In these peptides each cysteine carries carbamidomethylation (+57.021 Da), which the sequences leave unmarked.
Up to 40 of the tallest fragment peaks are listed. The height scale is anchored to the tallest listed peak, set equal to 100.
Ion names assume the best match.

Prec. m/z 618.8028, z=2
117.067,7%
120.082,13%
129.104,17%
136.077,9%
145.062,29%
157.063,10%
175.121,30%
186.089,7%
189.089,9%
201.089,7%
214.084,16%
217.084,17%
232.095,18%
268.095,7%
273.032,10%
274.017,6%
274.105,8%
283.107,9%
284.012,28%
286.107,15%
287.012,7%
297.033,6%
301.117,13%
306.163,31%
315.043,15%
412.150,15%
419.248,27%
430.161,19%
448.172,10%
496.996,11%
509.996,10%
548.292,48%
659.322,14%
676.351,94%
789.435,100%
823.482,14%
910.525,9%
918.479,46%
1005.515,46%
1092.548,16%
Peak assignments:
y_1 +R 175.121
y_2 +M 306.163
y_3 +I 419.248
y_4 +E 548.292
y_5 +Q 676.351
y_6 +L 789.435
y_7 +E 918.479
y_8 +S 1005.515
y_9 +S 1092.548
b_2 +SG 145.062
b_3 +S 232.095
b_5 +SE 448.172
y_5-NH3 659.322
b_3-H2O 214.084
b_4-H2O 301.117
b_5-H2O 430.161
a_2 117.067
internal SE-CO 189.089
internal SE 217.084
Candidate: SGSSELQEIMR - 99%
Chemical formula: C49H85N15O20S; Theoretical neutral mass: 1235.5816 Da; Mass error: +7.6 ppm; Matched intensity: 72%; Source protein: Epidermal growth factor receptor kinase substrate 8 (EPS8, Q12929); Position in protein: 788-798; Taxon: Homo sapiens; Order not shown by the fragments: S1-G2

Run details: The sample originates from Homo sapiens. MS2 fragmentation method: HCD.